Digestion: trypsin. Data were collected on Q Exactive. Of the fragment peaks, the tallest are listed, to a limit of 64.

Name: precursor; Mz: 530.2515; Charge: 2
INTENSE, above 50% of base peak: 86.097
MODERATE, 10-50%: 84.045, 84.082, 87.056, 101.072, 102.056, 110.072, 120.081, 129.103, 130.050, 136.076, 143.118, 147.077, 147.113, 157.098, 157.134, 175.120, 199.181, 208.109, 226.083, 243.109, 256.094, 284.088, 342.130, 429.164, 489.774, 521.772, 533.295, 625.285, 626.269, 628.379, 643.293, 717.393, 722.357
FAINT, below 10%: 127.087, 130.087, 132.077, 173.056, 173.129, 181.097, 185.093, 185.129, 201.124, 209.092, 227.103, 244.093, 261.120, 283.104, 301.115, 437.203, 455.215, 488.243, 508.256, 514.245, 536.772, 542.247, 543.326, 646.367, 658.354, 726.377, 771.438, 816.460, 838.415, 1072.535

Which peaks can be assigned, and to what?
imm. L/I 86.097; y1 147.077; imm. E-H2O 84.045; y1-NH3 130.050; PED internal 342.130; b6-H2O 625.285; imm. Q 101.072; b4 429.164; imm. E 102.056; y2-H2O 243.109; imm. N 87.056; a2 157.098; b6 643.293; y2-NH3 244.093; y3-NH3 301.115; b2 185.093; b5 542.247; PEDL internal 455.215; y2 261.120

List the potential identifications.
SPEDLTVGNQ [very strong]